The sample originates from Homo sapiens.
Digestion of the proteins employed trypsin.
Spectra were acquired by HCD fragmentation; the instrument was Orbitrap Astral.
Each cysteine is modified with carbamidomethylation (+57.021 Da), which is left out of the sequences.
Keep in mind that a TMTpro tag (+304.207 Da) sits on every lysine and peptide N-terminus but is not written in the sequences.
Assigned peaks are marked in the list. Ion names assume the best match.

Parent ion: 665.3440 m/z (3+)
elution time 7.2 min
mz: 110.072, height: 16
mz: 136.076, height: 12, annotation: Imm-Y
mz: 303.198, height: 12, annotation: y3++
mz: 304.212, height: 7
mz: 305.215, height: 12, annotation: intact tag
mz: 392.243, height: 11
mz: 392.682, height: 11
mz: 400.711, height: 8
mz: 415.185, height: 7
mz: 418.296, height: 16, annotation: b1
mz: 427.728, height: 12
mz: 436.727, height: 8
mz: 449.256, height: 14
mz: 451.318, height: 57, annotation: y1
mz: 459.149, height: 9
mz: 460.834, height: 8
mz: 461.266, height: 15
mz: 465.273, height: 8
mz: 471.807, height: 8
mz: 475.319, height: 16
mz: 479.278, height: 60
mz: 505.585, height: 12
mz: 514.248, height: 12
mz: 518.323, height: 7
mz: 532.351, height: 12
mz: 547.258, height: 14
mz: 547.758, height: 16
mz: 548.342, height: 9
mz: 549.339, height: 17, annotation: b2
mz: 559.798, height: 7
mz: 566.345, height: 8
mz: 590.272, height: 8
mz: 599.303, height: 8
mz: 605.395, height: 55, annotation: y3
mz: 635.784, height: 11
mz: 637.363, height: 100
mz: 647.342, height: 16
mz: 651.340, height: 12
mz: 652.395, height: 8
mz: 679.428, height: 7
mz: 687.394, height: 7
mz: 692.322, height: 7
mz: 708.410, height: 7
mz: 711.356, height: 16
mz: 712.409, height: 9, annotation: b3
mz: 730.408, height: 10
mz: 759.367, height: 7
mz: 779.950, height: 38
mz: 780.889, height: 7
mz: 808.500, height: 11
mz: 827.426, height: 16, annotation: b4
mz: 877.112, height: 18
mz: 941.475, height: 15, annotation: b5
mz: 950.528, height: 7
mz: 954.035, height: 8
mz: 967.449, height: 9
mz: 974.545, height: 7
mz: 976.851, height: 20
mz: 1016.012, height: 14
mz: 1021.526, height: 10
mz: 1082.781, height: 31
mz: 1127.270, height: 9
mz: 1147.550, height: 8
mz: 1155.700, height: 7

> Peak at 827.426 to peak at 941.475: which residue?
It works out to 114.049, which fits asparagine (N) (residue mass 114.043).

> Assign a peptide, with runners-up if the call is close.
* LMYDNTSEMPGK, probability 0.99

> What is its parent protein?
E3 ubiquitin-protein ligase UBR1 (UBR1, Q8IWV7), residues 1050 to 1061.

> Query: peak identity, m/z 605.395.
m/z 605.395, ion y3, the last 3 residues (PGK), charge 1+.

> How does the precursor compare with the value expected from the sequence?
The calculated value is m/z 665.3455, and the resulting error is -2.2 ppm.

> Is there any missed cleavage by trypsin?
None.